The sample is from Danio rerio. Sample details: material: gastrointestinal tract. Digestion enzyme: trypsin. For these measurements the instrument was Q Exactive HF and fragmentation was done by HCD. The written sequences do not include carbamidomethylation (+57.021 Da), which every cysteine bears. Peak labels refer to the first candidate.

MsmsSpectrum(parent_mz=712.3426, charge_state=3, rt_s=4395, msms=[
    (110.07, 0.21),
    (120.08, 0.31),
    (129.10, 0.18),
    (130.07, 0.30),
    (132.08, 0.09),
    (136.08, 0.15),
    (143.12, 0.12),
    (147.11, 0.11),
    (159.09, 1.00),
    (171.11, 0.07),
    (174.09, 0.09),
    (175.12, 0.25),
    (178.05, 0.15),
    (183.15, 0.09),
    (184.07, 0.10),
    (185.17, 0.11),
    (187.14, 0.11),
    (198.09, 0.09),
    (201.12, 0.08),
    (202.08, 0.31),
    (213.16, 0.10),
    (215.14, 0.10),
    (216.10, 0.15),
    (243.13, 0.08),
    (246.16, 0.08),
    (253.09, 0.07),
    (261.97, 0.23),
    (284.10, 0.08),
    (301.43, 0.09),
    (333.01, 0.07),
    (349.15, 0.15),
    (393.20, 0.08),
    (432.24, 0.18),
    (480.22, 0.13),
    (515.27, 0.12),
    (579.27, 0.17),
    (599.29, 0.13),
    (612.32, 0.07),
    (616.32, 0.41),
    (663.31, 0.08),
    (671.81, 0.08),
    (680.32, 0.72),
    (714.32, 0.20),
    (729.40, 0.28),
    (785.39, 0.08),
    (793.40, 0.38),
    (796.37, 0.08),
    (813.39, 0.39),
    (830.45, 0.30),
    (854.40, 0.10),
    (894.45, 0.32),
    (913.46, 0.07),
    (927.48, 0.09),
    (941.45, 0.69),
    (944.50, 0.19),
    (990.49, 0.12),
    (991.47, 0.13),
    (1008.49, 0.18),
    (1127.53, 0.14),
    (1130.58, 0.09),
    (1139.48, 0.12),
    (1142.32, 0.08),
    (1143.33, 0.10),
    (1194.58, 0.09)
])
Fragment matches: 175.12 y1 +R, 246.16 y2 +A, 432.24 y3 +W, 579.27 y4 +M(+15.99), 680.32 y5 +T, 793.40 y6 +L, 894.45 y7 +T, 1008.49 y8 +N, 1194.58 y9 +W, 202.08 b2 +SN, 349.15 b3 +F, 599.29 b5 +LH, 714.32 b6 +D, 813.39 b7 +V, 941.45 b8 +Q, 1127.53 b9 +W, 671.81 b11++ +NT, 515.27 y4-CH4SO, 616.32 y5-CH4SO, 729.40 y6-CH4SO, 830.45 y7-CH4SO, 944.50 y8-CH4SO, 990.49 y8-H2O, 991.47 y8-NH3, 1130.58 y9-CH4SO, 184.07 b2-H2O, 796.37 b7-NH3, 663.31 b11-NH3++, 174.09 a2, 913.46 a8, 187.14 int(TL-CO), 198.09 int(NT-H2O), 215.14 int(TL), 216.10 int(NT), 253.09 int(HD), 480.22 int(HDVQ), 110.07 imm H, 120.08 imm F, 159.09 imm W
Best candidate: SNFLHDVQWNTLTM(+15.99)WAR
Confidence: very high, 99%
Mods: oxidation on M14 | Theoretical neutral mass: 2134.0054 Da | Mass error: +0.2 ppm | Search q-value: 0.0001 | From protein: Lysosomal alpha-glucosidase isoform X1 (gaa2, A0A8M3AXU8) | Organism: Danio rerio | Neutral mass: 2134.006 Da | Stretches of unproven order: S1-N2, L4-H5